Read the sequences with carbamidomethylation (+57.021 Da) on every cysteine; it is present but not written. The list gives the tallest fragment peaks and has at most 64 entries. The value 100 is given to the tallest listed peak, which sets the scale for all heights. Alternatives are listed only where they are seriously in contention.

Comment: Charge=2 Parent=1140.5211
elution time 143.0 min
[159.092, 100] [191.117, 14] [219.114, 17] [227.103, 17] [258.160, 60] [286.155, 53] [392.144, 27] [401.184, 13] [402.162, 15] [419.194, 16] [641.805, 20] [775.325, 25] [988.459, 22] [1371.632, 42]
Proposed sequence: FAQDSPEPELSVAFEDVWVD (prob. 0.60) / something else (prob. 0.40)
Neutral mass: 2279.028 Da
Fragment assignments:
ion	m/z
y3	419.194
b2	219.114
b7	775.325
b13	1371.632
y3-H2O	401.184
a2	191.117
int. PE	227.103
int. VW-CO	258.160
int. VW	286.155
int. FED	392.144
int. AQDS	402.162
immonium W	159.092

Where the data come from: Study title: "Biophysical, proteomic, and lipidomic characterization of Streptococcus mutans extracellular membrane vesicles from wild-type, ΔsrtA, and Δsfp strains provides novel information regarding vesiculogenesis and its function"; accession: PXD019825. Source species: Streptococcus mutans serotype C. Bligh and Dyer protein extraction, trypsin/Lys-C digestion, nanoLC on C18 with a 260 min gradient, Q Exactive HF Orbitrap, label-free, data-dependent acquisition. Sample conditions: material: cytoplasmic membrane; medium: Terleckyj defined medium; genotype: srtA deletion. Digestion enzyme: trypsin. Instrument used: Q Exactive HF.